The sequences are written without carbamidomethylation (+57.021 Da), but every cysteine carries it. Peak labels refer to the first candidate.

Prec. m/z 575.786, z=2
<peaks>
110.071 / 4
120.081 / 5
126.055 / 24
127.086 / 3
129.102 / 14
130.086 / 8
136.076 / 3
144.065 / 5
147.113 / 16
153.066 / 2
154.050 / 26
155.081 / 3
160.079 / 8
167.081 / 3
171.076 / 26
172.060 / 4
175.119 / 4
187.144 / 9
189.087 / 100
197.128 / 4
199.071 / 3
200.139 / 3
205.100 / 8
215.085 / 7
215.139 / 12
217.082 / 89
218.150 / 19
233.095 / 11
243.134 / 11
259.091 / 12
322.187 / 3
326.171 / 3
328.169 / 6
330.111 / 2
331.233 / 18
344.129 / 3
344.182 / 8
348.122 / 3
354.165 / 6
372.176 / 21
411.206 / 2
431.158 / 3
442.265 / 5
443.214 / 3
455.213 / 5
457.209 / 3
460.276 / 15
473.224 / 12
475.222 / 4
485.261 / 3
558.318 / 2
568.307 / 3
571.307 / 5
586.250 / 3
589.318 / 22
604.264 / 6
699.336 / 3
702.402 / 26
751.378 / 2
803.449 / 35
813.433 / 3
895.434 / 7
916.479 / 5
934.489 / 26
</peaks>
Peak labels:
ion	m/z
y1-H2O	129.102
y1-NH3	130.086
y1	147.113
int. TL-CO	187.144
a2	189.087
int. TL-H2O	197.128
b2-H2O	199.071
y2-H2O	200.139
int. MT-CO	205.100
int. MT-H2O	215.085
int. TL	215.139
b2	217.082
y2	218.150
int. MT	233.095
int. LE	243.134
int. EE	259.091
int. TLE-H2O	326.171
b3-H2O	330.111
y3	331.233
int. TLE	344.182
b3	348.122
int. LEE-H2O	354.165
int. LEE	372.176
b4-H2O	431.158
y4-H2O	442.265
int. EELA	443.214
y4	460.276
int. TLEE	473.224
int. EMTL	475.222
int. LEEL	485.261
y5-H2O	571.307
y5	589.318
y6	702.402
y7	803.449
y8-H2O	916.479
y8	934.489
Proposed peptides:
  SEMTLEELAK	high, 99%
Protein: Small nuclear ribonucleoprotein Sm D2 (LOC118270441, A0A2H1VJ16)
Residues: 9-18
Taxon: Spodoptera frugiperda
Stretches of unproven order: S1-E2

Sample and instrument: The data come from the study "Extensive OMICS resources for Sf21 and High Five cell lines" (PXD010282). The study covers Spodoptera frugiperda and Trichoplusia ni. Sample conditions: strain: Sf21; material: cells; extract: tryptic peptides, high pH reversed-phase prefractionated; method: MaxQuant Andromeda peak list, HCD FTMS. Proteolysis was carried out with trypsin. Fragment peaks have been charge-reduced to 1+ wherever their charge could be determined.